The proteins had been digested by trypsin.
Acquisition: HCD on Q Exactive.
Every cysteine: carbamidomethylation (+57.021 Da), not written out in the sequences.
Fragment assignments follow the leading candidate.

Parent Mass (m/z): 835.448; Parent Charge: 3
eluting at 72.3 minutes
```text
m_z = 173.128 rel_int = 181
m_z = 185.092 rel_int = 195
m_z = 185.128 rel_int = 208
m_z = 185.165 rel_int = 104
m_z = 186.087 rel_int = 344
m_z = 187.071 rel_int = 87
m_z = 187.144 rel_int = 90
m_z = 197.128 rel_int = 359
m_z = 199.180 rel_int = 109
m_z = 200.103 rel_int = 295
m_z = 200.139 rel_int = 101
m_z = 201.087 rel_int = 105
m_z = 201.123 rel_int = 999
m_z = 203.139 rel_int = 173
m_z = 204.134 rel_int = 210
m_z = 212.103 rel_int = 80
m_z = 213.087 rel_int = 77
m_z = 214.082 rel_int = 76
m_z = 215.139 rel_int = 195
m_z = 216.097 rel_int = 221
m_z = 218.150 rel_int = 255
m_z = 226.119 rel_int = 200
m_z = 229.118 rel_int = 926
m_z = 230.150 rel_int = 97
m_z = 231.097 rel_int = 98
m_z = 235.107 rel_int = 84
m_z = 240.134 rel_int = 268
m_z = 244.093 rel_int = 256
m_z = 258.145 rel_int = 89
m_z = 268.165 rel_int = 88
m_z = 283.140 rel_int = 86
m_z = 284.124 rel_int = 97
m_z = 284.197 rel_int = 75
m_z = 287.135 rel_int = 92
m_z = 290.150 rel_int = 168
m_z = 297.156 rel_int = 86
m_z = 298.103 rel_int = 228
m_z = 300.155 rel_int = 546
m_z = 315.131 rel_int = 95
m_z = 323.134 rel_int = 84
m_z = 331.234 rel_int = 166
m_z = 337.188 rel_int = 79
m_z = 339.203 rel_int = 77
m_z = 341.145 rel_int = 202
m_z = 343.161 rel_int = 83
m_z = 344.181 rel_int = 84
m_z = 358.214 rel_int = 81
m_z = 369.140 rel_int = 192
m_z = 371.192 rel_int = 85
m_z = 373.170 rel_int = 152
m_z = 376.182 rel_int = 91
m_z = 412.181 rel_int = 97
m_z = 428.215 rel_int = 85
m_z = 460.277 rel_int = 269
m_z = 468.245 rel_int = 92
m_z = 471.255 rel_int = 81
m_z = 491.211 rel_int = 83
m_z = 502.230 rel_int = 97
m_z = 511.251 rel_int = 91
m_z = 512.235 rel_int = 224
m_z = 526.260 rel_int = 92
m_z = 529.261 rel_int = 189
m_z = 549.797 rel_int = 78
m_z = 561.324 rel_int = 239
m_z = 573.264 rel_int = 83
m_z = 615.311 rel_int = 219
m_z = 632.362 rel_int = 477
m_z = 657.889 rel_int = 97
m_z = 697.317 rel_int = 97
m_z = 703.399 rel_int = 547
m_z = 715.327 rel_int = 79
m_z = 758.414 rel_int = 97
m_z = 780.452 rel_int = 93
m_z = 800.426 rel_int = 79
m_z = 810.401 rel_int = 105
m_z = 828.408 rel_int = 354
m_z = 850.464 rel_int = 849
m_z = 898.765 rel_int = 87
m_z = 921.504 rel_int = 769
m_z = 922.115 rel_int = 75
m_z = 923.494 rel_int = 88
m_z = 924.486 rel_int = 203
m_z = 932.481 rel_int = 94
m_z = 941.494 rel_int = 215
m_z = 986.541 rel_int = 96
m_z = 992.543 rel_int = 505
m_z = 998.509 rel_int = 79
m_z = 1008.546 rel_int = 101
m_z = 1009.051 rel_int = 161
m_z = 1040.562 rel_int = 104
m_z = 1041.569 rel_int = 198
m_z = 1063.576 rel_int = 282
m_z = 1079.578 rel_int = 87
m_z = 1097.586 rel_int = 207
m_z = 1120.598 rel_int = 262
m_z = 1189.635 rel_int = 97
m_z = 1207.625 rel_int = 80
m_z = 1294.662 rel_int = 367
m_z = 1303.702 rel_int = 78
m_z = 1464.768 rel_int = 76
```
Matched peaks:
ion	m/z
y2	218.150
y3	331.234
y4	460.277
y5	561.324
y6	632.362
y7	703.399
y8	850.464
y9	921.504
y10	992.543
y11	1063.576
y12	1120.598
y13	1207.625
y14	1294.662
y16	1464.768
b2	229.118
b3	300.155
b4	428.215
b5	529.261
b7	715.327
b8	828.408
b9	941.494
b10	1040.562
b11	1097.586
y2-H2O	200.139
b5-H2O	511.251
b5-NH3	512.235
b7-H2O	697.317
b8-H2O	810.401
b11-H2O	1079.578
a2	201.123
internal LA	185.128
internal EG	187.071
internal AQ	200.103
internal TE-H2O	213.087
internal SGA	216.097
internal TE	231.097
internal GIS-H2O	240.134
internal GIS	258.145
internal GLL	284.197
internal SGAA	287.135
internal AAF	290.150
internal TEI	344.181
internal AATE	373.170
Peptide call: DLAQTEGLLVGISSGAAAFAATEIAK
Est. probability: 0.50
Other candidates: DLAQTEGILVGISSGAAAFAATEIAK (confidence 0.50)
The I/L forms fit the peaks equally well.